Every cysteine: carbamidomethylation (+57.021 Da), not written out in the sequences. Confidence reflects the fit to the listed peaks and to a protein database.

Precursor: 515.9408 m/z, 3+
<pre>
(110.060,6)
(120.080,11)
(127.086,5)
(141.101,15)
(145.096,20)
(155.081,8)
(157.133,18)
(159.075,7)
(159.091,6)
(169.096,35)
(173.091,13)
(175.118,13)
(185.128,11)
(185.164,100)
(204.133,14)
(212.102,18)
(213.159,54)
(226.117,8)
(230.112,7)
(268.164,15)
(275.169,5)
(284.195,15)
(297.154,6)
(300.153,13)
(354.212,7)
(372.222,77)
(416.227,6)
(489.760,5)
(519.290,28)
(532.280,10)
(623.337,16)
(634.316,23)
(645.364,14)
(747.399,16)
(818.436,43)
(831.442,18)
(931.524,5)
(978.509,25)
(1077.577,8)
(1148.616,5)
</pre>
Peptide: ATGAPAVFWLNKDR - confident, 99%
Mods: none | Calculated mass: 1544.8100 Da | Precursor error: -6.1 ppm | Cleavages seen: 10 of 13 | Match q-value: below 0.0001 | Protein's organism: Nitrospira moscoviensis
Interpreted peaks: 120.080 -> Imm-F; 145.096 -> a2+; 155.081 -> b2-H2O+; 159.091 -> Imm-W; 173.091 -> b2+; 175.118 -> y1+; 212.102 -> b3-H2O+; 226.117 -> internal GAP; 230.112 -> b3+; 268.164 -> internal PAV; 297.154 -> internal GAPA; 416.227 -> y6++; 489.760 -> y7++; 532.280 -> y4+; 623.337 -> y10++; 645.364 -> y5+; 831.442 -> y6+; 978.509 -> y7+; 1077.577 -> y8+; 1148.616 -> y9+
Likely interfering peptide: VLAIDFPAGK, 2+, precursor 515.80. Ions: 204.133 -> y2+; 213.159 -> b2+; 275.169 -> y3+; 284.195 -> b3+; 372.222 -> y4+; 519.290 -> y5+; 634.316 -> y6+; 747.399 -> y7+; 818.436 -> y8+; 931.524 -> y9+

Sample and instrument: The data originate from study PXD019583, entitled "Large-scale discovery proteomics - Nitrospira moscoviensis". Sample from Nitrospira moscoviensis. Sample conditions: run type: fraction series; strain: M-1; genome: NZ_CP011801.1; material: cells; medium: NOB mineral salts medium with nitrite; setting: membrane bioreactor, steady state; extract: soluble protein fraction, high pH reversed-phase fractionated; fraction: high pH fraction 6. Digestion protease: trypsin. The peptides were measured on Q Exactive.